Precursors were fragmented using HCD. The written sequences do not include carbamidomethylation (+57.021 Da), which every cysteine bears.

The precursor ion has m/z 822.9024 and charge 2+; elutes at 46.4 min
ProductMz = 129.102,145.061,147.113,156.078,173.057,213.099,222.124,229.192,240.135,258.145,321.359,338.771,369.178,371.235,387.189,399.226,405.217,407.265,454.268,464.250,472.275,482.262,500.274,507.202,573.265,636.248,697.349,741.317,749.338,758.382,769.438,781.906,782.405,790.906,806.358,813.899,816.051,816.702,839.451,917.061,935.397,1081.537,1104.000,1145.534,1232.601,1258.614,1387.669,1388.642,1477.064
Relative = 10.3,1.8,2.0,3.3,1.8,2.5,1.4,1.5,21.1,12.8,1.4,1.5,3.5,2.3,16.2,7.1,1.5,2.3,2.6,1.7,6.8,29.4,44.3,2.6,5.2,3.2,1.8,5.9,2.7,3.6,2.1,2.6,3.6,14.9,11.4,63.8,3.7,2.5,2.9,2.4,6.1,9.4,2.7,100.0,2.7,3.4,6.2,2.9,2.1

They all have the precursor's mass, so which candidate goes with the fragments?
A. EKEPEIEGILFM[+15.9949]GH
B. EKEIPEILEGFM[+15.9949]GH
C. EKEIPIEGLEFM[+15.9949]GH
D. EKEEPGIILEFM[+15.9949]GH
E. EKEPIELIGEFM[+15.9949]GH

C, peptide EKEIPIEGLEFM[+15.9949]GH. Matching b and y ions: 8 for A, 13 for B, 16 for C, 10 for D and 11 for E.

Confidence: 99%
What each peak is:
mz,ion
156.078,y(1)
213.099,y(2)
240.135,b(2)-H2O
258.145,b(2)
369.178,b(3)-H2O
387.189,b(3)
472.275,a(4)
482.262,b(4)-H2O
500.274,b(4)
507.202,y(4)
573.265,y(10) 2+
636.248,y(5)
749.338,y(6)
758.382,y(13) 2+
790.906,p-CH4SO 2+
806.358,y(7)
813.899,p-H2O 2+
839.451,b(7)
935.397,y(8)
1081.537,y(10)-CH4SO
1145.534,y(10)
1258.614,y(11)
1387.669,y(12)